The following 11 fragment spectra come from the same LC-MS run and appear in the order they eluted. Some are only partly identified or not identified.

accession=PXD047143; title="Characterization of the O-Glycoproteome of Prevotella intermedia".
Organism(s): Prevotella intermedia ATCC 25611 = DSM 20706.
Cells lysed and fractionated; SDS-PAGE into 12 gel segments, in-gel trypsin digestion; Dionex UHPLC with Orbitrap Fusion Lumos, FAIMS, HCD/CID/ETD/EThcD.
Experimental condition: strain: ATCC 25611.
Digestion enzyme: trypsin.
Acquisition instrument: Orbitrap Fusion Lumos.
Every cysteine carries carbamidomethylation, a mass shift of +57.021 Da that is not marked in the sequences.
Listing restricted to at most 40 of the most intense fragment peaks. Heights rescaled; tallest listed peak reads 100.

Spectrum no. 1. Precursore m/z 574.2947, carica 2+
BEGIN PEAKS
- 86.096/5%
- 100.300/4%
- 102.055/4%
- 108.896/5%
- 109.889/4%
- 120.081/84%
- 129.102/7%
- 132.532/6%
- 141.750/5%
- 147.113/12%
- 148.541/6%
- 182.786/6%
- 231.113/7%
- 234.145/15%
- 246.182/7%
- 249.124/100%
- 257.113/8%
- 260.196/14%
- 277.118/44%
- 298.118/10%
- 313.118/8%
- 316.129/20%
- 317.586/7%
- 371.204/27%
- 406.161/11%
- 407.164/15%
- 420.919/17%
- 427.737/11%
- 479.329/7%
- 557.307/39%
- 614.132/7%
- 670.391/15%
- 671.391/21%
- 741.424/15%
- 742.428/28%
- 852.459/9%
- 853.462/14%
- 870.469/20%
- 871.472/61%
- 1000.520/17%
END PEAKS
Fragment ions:
147.11  y1 +K
234.15  y2 +S
371.20  y3 +H
557.31  y5 +SV
670.39  y6 +L
741.42  y7 +A
870.47  y8 +E
277.12  b2 +FE
406.16  b3 +E
129.10  y1-H2O
852.46  y8-H2O
249.12  a2
86.10  Imm-L/I
102.06  Imm-E
120.08  Imm-F
671.39  y6 M+1
742.43  y7 M+1
853.46  y8-H2O M+1
871.47  y8 M+1
Sequence: FEEALSVHSK at M+1
ID confidence: secure
Calculated monoisotopic mass: 1145.5717 Da

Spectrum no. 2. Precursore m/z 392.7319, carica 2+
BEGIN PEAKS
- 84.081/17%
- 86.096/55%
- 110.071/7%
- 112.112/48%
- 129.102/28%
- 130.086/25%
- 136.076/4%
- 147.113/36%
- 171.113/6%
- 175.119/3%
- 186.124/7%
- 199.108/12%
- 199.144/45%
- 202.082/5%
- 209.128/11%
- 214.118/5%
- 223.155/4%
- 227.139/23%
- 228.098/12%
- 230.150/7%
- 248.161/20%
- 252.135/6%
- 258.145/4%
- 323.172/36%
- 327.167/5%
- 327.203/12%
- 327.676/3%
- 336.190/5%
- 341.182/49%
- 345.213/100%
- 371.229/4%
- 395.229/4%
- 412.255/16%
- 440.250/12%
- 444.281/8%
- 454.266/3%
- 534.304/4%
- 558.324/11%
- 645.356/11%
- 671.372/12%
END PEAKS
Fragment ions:
147.11  y1 +K
248.16  y2 +T
345.21  y3 +P
444.28  y4 +V
558.32  y5 +N
645.36  y6 +S
227.14  b2 +[Delta:H(2)C(2)]-IS
341.18  b3 +N
440.25  b4 +V
129.10  y1-H2O
130.09  y1-NH3
230.15  y2-H2O
327.20  y3-H2O
209.13  b2-H2O
323.17  b3-H2O
112.11  a1
199.14  a2
412.26  a4
171.11  internal PT-CO
186.12  internal NV-CO
199.11  internal PT
202.08  internal SN
214.12  internal NV
84.08  Imm-K-NH3
86.10  Imm-L/I
Sequence: [Delta:H(2)C(2)]-ISNVPTK
ID confidence: probable
Calculated monoisotopic mass: 783.4491 Da

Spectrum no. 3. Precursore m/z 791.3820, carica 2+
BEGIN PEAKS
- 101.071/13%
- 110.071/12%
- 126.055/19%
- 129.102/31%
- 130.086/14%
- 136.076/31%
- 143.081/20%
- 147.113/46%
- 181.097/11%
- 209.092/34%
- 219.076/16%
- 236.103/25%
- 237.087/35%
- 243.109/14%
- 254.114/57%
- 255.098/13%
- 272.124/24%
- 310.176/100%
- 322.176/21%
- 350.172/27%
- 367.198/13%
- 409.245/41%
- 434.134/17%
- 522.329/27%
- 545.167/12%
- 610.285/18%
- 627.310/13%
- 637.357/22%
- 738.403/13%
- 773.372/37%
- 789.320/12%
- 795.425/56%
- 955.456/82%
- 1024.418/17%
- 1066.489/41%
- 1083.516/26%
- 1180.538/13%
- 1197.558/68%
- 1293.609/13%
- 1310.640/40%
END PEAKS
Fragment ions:
147.11  y1 +K
310.18  y2 +Y
409.25  y3 +V
522.33  y4 +I
637.36  y5 +D
738.40  y6 +T
795.43  y7 +G
955.46  y8 +C
1083.52  y9 +Q
1197.56  y10 +N
1310.64  y11 +L
272.12  b2 +[Acetyl]-QT
627.31  b5 +LNQ
129.10  y1-H2O
130.09  y1-NH3
1066.49  y9-NH3
1180.54  y10-NH3
1293.61  y11-NH3
254.11  b2-H2O
255.10  b2-NH3
367.20  b3-H2O
610.29  b5-NH3
143.08  a1
243.11  internal NQ
434.13  internal CGTD
101.07  Imm-Q
136.08  Imm-Y
Sequence: [Acetyl]-QTLNQCGTDIVYK
ID confidence: favoured

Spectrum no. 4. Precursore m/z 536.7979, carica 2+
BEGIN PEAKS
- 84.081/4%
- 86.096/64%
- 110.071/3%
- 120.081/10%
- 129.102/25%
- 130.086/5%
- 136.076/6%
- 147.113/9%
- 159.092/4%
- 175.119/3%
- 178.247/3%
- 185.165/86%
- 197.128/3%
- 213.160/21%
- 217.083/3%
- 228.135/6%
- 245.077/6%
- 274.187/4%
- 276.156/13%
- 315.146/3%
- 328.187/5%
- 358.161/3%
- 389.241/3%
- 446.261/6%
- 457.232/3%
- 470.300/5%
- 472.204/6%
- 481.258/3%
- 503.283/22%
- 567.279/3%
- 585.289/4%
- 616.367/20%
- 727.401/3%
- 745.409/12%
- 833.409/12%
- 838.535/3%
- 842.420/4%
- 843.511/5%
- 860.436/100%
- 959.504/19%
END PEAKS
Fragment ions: none made
Sequence: no confident match

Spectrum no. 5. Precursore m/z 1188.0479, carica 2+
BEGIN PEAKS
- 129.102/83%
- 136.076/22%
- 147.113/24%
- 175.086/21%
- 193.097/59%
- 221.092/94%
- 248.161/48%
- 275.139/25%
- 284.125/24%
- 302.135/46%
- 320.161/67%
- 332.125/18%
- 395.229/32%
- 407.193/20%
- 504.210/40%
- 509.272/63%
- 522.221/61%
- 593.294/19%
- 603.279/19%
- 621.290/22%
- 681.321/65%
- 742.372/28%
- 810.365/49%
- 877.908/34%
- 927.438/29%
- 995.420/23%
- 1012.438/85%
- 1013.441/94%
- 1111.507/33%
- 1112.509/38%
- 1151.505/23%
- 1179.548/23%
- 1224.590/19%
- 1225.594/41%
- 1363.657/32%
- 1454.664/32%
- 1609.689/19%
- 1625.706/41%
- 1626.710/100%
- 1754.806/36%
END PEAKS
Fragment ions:
147.11  y1 +K
248.16  y2 +T
395.23  y3 +F
509.27  y4 +N
681.32  y6 +GD
810.37  y7 +E
129.10  y1-H2O
136.08  Imm-Y
Sequence: AYVSDVKGDN[Deamidated]DLVWEGDNFTK at M+2
ID confidence: favoured
Other candidates: AYVSDVKGDNDLVWEGDNFTK at M+3 - outside chance
Deamidation and a 13C precursor both add about 1 Da.
Taxon: Prevotella intermedia

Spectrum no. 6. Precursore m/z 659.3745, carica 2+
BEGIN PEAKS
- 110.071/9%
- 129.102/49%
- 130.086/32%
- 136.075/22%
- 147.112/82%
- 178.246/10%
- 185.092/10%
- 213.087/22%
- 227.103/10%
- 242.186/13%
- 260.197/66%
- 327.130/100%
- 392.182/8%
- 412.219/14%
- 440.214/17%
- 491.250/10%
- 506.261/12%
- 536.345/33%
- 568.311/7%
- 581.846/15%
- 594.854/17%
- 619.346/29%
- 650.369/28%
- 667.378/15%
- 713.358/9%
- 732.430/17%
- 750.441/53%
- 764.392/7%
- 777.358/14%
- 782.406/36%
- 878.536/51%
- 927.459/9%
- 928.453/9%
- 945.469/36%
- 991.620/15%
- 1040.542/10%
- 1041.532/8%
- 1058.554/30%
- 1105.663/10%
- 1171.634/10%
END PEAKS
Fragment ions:
147.11  y1 +K
260.20  y2 +L
536.35  y4 +YL
750.44  y6 +VD
878.54  y7 +K
991.62  y8 +L
1105.66  y9 +N
581.85  y10 2+ +G
213.09  b2 +[Delta:H(2)C(2)]-EG
327.13  b3 +N
440.21  b4 +L
568.31  b5 +K
667.38  b6 +V
782.41  b7 +D
945.47  b8 +Y
1058.55  b9 +L
1171.63  b10 +L
129.10  y1-H2O
130.09  y1-NH3
242.19  y2-H2O
732.43  y6-H2O
764.39  b7-H2O
927.46  b8-H2O
1040.54  b9-H2O
1041.53  b9-NH3
185.09  a2
412.22  a4
650.37  p-H2O 2+
392.18  internal DYL
491.25  internal VDYL
506.26  internal KVDY
136.08  Imm-Y
Sequence: [Delta:H(2)C(2)]-EGNLKVDYLLK
ID confidence: probable
Calculated monoisotopic mass: 1316.7340 Da

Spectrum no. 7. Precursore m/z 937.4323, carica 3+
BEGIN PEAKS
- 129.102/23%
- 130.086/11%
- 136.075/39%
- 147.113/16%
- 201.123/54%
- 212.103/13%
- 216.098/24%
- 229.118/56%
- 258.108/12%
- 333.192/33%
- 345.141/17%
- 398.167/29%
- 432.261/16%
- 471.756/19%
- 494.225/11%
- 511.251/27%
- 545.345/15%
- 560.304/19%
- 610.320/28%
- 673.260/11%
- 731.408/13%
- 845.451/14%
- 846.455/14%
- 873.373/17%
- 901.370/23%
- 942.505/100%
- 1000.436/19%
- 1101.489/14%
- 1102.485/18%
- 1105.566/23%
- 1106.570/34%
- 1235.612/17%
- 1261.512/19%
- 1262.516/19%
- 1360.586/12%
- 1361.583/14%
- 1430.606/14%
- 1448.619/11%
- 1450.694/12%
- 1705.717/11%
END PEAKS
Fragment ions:
147.11  y1 +K
333.19  y2 +W
432.26  y3 +V
545.35  y4 +L
731.41  y6 +GE
845.45  y7 +N
942.51  y8 +P
471.76  y8 2+
1105.57  y9 +Y
229.12  b2 +VE
901.37  b8
1000.44  b9 +V
1101.49  b10 +T
1261.51  b11 +C
1360.59  b12 +V
129.10  y1-H2O
130.09  y1-NH3
201.12  a2
873.37  a8
212.10  internal PN
216.10  internal SQ
258.11  internal QE
345.14  internal SQE
398.17  internal PNGE
511.25  internal PNGEL
610.32  internal PNGELV
136.08  Imm-Y
846.46  y7 M+1
1102.49  b10 M+1
1106.57  y9 M+1
1262.52  b11 M+1
1361.58  b12 M+1
Sequence: VEYDEAGHVTCVSQEYPNGELVWK at M+1
ID confidence: probable
Calculated monoisotopic mass: 2808.2701 Da

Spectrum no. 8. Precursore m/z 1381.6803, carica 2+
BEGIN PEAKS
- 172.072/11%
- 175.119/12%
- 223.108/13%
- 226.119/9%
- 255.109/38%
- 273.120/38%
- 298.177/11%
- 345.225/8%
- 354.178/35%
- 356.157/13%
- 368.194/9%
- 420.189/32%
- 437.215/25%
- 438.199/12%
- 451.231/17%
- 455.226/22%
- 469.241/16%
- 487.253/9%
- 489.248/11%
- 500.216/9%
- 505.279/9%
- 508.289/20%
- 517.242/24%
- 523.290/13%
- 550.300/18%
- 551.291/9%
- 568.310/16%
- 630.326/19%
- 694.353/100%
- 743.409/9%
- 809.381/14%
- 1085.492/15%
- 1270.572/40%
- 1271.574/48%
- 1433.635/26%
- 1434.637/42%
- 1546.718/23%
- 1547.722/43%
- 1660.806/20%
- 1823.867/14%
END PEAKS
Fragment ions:
175.12  y1 +R
345.23  y3 +GI
508.29  y4 +Y
694.35  y6 +GE
809.38  y7 +D
1085.49  y9 +FE
1547.72  y13
1660.81  y14 +I
1823.87  y15 +Y
172.07  b2 +GN
273.12  b3 +T
487.25  b5 +IT
255.11  b3-H2O
368.19  b4-H2O
469.24  b5-H2O
568.31  b6-H2O
226.12  internal PAG
298.18  internal TVP
354.18  internal PAGQ
420.19  internal AGQY
517.24  internal PAGQY
630.33  internal PAGQYI
Sequence: GNTITVPAGQYILYGEFEDGEYGIR
ID confidence: probable
Calculated monoisotopic mass: 2761.3235 Da

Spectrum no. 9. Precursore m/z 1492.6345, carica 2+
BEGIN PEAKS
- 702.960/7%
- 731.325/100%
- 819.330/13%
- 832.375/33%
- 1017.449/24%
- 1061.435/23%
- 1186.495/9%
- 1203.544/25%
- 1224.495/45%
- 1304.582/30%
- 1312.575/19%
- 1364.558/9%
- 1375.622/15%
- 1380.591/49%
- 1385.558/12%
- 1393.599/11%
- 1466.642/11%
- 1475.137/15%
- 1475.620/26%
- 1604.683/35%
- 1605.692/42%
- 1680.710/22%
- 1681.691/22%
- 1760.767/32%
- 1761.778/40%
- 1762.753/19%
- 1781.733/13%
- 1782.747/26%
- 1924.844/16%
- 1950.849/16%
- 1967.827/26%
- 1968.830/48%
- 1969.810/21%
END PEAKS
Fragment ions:
731.33  y6
832.38  y7 +T
1017.45  y9 +NA
1203.54  y10 +W
1304.58  y11 +T
1375.62  y12 +A
1604.68  y14 +DN
1760.77  y16 +GV
819.33  b6
1061.44  b8 +NQ
1224.50  b9 +Y
1380.59  b11 +GV
1680.71  b14 +DNA
1781.73  b15 +T
1967.83  b16 +W
1186.50  y10-NH3
1605.69  y14 M+1
1761.78  y16 M+1
1782.75  b15 M+1
1968.83  b16 M+1
Sequence: EQDPYWNQYGVDNATWNATPSTTYY
ID confidence: probable
Calculated monoisotopic mass: 2983.2573 Da

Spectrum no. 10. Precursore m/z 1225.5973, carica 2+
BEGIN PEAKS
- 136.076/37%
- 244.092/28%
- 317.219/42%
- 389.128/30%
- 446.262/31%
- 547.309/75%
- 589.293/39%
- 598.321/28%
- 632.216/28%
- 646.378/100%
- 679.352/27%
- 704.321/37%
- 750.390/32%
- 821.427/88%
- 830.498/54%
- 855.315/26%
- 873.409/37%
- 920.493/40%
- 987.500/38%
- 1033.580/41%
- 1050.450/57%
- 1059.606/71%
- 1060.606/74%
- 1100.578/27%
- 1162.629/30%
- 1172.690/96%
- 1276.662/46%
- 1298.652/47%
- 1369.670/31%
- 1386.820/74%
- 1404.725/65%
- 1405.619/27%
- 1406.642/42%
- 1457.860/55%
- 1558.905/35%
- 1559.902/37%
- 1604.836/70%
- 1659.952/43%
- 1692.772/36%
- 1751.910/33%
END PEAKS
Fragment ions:
589.29  y5
704.32  y6 +D
1050.45  y10
1692.77  y18
Sequence: GSDIGTIIGMVGGAAVGSAMDANEQK at M+1
ID confidence: uncertain

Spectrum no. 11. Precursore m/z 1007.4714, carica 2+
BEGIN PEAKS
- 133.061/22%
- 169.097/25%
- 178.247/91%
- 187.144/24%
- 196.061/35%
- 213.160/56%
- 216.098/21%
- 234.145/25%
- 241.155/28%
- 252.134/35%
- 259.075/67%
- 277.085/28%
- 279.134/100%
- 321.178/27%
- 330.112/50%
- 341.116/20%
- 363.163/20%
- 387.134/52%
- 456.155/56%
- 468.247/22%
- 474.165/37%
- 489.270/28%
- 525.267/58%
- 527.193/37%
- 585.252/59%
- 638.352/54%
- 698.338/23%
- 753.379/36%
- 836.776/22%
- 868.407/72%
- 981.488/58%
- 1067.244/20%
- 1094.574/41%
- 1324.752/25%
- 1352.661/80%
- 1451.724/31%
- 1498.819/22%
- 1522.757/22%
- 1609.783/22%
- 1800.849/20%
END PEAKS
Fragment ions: none made
Sequence: unassigned